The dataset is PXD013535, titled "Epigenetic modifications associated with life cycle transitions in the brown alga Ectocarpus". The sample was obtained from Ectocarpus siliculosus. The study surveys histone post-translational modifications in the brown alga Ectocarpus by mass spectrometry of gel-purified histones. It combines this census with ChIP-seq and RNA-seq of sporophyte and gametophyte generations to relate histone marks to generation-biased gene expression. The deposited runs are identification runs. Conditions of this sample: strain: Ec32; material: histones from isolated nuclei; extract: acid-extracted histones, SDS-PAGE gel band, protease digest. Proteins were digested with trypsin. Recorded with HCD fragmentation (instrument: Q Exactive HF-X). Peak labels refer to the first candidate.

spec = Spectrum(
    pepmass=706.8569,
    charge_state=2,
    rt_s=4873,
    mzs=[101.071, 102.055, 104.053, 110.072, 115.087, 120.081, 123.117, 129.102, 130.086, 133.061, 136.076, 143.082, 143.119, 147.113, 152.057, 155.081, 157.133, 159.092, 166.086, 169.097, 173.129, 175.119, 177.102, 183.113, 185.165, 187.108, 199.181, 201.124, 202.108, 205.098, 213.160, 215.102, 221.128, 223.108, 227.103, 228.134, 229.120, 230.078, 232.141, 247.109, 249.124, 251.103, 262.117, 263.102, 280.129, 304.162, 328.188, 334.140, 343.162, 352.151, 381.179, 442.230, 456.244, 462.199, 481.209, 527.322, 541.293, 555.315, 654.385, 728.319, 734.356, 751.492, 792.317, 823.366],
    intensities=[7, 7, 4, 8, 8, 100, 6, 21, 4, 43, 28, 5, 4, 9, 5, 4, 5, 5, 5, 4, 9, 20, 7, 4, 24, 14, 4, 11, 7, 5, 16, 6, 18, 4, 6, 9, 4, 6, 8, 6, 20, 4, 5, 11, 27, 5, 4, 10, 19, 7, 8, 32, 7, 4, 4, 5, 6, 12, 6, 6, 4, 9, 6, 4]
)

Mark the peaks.
133.06,y1 +N
280.13,y2 +F
381.18,y3 +T
213.16,b2 +VI
442.23,b4 +ND
555.32,b5 +L
654.39,b6 +V
262.12,y2-H2O
263.10,y2-NH3
185.17,a2
527.32,a5
201.12,int(DL-CO)
221.13,int(TF-CO)
223.11,int(SY-CO)
228.13,int(IN)
229.12,int(DL)
230.08,int(ND)
249.12,int(TF)
251.10,int(SY)
328.19,int(DLV)
334.14,int(SYT-H2O)
343.16,int(IND)
352.15,int(SYT)
456.24,int(INDL)
120.08,immonium F
136.08,immonium Y

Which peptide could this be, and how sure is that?
VINDLVGASYTFN
Reliability: confident, 99%